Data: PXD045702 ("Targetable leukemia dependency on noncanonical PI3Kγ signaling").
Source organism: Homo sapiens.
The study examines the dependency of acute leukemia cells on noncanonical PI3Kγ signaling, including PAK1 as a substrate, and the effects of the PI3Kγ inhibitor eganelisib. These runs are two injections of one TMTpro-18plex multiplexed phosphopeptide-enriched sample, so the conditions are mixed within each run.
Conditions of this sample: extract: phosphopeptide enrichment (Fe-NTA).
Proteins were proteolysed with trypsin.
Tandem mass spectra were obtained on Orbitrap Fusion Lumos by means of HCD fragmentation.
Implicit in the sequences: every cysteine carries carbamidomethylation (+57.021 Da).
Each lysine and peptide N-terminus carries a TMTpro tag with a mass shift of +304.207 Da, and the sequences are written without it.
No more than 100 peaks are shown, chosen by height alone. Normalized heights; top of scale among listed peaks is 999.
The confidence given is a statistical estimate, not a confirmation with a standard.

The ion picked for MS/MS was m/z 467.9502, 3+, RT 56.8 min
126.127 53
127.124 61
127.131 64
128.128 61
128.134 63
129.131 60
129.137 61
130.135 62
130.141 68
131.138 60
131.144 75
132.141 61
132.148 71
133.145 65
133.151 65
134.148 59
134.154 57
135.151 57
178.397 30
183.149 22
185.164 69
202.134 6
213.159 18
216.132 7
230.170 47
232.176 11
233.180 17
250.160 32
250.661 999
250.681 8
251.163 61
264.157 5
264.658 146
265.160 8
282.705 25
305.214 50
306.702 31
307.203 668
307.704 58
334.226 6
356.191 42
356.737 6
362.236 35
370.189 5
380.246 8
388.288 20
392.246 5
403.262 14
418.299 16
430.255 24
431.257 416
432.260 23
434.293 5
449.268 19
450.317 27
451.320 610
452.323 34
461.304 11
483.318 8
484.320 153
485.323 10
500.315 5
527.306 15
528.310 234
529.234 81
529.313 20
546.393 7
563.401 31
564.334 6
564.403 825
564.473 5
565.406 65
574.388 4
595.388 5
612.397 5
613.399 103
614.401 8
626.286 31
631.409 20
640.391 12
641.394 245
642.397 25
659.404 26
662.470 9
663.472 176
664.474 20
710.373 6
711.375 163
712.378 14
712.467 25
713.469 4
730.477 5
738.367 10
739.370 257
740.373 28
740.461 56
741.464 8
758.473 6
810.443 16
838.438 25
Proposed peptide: GS[Phospho]PLVLK
Chance of being right: 0.99
PTMs: phosphorylation on S2
Elemental formula: C49[13C]14H111N10[15N]4O18P
Backbone bonds with an ion: 6 of 6
Source protein: Ankyrin repeat domain-containing protein 11 (ANKRD11, Q6UB99)
Residues: 504-510
Fragment ions: y1 451.320 | y2 564.403 | y2^2+ 282.705 | y3 663.472 | b1 362.236 | b2 529.234 | b3 626.286 | b4 739.370 | b5 838.438 | y1-17 434.293 | y2-18 546.393 | b2-98 431.257 | b3-98 528.310 | b4-98 641.394 | b5-98 740.461 | a4 711.375 | a5 810.443 | internal-LV-28 185.164 | internal-LV 213.159 | intact tag 305.214 | tag reporter 126.127 | tag reporter 127.124 | tag reporter 127.131 | tag reporter 128.128 | tag reporter 128.134 | tag reporter 129.131 | tag reporter 129.137 | tag reporter 130.135 | tag reporter 130.141 | tag reporter 131.138 | tag reporter 131.144 | tag reporter 132.141 | tag reporter 132.148 | tag reporter 133.145 | tag reporter 133.151 | tag reporter 134.148 | tag reporter 134.154 | tag reporter 135.151 | b2-98 isotope 432.260 | y1 isotope 452.323 | b3-98 isotope 529.313 | y2 isotope 565.406 | b4-98 isotope 642.397 | y3 isotope 664.474 | a4 isotope 712.378 | b4 isotope 740.373 | b5-98 isotope 741.464